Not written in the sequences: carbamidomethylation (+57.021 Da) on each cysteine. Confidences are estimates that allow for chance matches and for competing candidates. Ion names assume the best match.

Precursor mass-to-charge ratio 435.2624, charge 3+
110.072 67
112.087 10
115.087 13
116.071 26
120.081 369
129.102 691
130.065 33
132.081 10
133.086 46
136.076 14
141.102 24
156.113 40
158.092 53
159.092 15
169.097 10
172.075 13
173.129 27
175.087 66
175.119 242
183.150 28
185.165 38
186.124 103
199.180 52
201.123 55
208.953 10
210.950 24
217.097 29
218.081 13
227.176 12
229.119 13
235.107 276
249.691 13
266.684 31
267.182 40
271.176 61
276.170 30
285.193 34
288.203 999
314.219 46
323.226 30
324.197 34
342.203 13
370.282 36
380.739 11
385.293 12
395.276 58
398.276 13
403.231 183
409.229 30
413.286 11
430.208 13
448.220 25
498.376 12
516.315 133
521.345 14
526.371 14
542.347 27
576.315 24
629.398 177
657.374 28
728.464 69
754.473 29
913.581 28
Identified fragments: 175.12 y1, 288.20 y2, 403.23 y3, 516.32 y4, 629.40 y5, 728.46 y6, 913.58 y8, 521.35 y9++, 448.22 b4, 576.32 b5, 158.09 y1-NH3, 271.18 y2-NH3, 430.21 b4-H2O, 657.37 b6-H2O, 235.11 a2, 186.12 int(KG), 199.18 int(LI-CO), 201.12 int(ID-CO), 227.18 int(LI), 229.12 int(ID), 276.17 int(FK), 285.19 int(GKV), 314.22 int(KGK), 342.20 int(LID), 398.28 int(GKVL), 413.29 int(KGKV), 112.09 R-NH3 immonium, 120.08 F immonium
Sequence: DFKGKVLIDIR (prob. 99%)
PTMs: none; Chemical formula: C60H102N16O16; Precursor mass error: -0.5 ppm; Explained intensity: 66%; Taxon: Homo sapiens; Order not shown by the fragments: D1-F2

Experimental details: Species of origin: Homo sapiens. Recorded for this sample: material: peripheral blood mononuclear cells; treatment: inflammatory stimulation; extract: nuclear proteins; method: Q Exactive LC-MS/MS. The sample was digested using trypsin. Method used for fragmentation: HCD.